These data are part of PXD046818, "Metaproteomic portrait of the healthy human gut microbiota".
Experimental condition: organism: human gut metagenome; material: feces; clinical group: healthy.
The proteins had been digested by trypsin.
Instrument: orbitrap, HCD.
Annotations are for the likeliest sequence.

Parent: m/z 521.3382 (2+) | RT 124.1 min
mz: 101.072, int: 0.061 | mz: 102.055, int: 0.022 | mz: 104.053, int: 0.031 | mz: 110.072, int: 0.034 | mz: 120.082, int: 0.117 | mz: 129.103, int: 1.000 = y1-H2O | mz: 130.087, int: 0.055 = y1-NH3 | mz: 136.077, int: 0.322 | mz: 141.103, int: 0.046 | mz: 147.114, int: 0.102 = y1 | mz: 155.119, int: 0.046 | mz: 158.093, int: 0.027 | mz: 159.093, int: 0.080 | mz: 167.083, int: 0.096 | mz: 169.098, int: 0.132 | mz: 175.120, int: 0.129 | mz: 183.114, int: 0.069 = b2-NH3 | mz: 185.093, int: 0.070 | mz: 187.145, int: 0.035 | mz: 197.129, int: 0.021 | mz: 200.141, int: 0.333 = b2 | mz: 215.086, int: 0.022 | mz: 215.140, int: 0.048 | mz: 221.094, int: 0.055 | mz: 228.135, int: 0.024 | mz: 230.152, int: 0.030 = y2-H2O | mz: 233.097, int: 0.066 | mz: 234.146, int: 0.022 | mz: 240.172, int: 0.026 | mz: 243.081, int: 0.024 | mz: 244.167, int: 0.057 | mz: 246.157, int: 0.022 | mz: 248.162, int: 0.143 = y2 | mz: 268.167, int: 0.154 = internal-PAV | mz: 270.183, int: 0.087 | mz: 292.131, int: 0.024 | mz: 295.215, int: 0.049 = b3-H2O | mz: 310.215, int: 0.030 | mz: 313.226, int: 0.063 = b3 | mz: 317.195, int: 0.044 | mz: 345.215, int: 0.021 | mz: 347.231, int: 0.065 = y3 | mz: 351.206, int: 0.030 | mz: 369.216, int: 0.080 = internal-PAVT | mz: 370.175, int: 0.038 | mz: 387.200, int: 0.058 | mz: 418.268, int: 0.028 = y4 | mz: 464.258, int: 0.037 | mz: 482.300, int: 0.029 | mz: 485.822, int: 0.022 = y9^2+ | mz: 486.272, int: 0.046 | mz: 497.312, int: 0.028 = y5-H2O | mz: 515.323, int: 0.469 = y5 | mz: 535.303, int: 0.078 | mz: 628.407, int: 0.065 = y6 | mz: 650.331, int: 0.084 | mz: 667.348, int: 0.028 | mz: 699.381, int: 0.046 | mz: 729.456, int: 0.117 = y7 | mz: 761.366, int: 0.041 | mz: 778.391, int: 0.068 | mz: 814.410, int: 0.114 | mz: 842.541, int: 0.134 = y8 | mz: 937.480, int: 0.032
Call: AKLTIPAVTK (high)
PTMs: none
Calculated monoisotopic mass: 1040.6594 Da
Precursor mass error: +2.4 ppm
Share of listed intensity explained: 54%
Cleavages seen: 9 of 9
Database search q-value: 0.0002
Observed mass: 1040.662 Da
Stretches of unproven order: none